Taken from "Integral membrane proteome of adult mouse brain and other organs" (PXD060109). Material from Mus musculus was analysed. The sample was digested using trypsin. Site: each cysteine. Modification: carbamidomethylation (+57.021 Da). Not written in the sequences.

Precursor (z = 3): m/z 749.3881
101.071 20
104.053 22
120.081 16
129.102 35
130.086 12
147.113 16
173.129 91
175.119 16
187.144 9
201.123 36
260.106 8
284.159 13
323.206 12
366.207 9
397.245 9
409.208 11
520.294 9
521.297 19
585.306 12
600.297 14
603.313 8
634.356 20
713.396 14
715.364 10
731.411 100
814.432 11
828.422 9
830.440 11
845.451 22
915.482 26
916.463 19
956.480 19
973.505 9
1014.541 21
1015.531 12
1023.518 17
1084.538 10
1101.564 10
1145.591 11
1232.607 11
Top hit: TVTIKEDQVMQQNPPKFDK
How sure: confident
Mods: none
Molecular formula: C98H160N26O32S
Backbone bonds with an ion: 11 of 18
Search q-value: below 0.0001
Precursor neutral mass: 2245.142 Da
Order not shown by the fragments: T1-V2, T3-I4, K5-Q8, P15-K16, F17-D18
Annotation: y1 147.113, y3 409.208, y5 634.356, y6 731.411, y6 2+ 366.207, y7 845.451, y8 973.505, y9 1101.564, y10 1232.607, y15 2+ 916.463, y17 2+ 1023.518, b2 201.123, b8 915.482, b9 1014.541, b10 1145.591, y1-H2O 129.102, y1-NH3 130.086, y6-H2O 713.396, y7-NH3 828.422, y8-NH3 956.480, y9-NH3 1084.538, b3-H2O 284.159, b4-H2O 397.245, a2 173.129, internal MQ 260.106, internal PPK 323.206, internal PPKFD 585.306, Imm-Q 101.071, Imm-M 104.053, Imm-F 120.081